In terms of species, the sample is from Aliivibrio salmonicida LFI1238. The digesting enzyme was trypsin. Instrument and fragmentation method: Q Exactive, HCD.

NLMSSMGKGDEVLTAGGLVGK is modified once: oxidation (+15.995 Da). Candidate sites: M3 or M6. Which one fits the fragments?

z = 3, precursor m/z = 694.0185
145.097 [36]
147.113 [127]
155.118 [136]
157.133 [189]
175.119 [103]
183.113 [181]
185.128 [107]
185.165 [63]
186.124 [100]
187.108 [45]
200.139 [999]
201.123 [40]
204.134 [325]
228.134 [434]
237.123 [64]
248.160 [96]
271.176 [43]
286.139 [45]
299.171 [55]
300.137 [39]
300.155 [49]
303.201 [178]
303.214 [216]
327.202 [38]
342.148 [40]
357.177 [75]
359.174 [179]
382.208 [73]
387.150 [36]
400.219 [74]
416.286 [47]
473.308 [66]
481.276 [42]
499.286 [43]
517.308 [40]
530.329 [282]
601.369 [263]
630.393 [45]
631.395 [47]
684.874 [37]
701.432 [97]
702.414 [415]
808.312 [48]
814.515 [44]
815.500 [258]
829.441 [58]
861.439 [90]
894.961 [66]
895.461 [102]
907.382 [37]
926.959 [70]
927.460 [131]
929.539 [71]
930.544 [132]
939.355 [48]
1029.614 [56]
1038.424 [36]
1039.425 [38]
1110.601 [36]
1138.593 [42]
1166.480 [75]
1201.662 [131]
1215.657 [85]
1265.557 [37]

There is a fit between b3 at 359.174 and y18++ at 861.439 and M6, and none between b3 at 359.174 and y18++ at 861.439 and M3. The site is M6: NLMSSM(ox)GKGDEVLTAGGLVGK.

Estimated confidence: 99%
Marked peaks:
147.11: y1
186.12: y2-H2O
187.11: y2-NH3
200.14: a2
204.13: y2
228.13: b2
299.17: int AGGL
303.20: y3
327.20: int GGLV
342.15: b3-NH3
359.17: b3
416.29: y4
473.31: y5
530.33: y6
601.37: y7
702.41: y8
815.50: y9
829.44: y18-CH4SO++
861.44: y18++
894.96: y19-CH4SO++
895.46: y19-CH4SO++ M+1
926.96: y19++
927.46: y19++ M+1
1166.48: b11
1215.66: y13
1265.56: b12
Probably co-isolated: ALGDVDIAIVDKR (2+), giving y1 175.12, b2 185.13, y2 303.21, b4 357.18, y4 517.31, y5 630.39, y6 701.43, y7 814.52, y8 929.54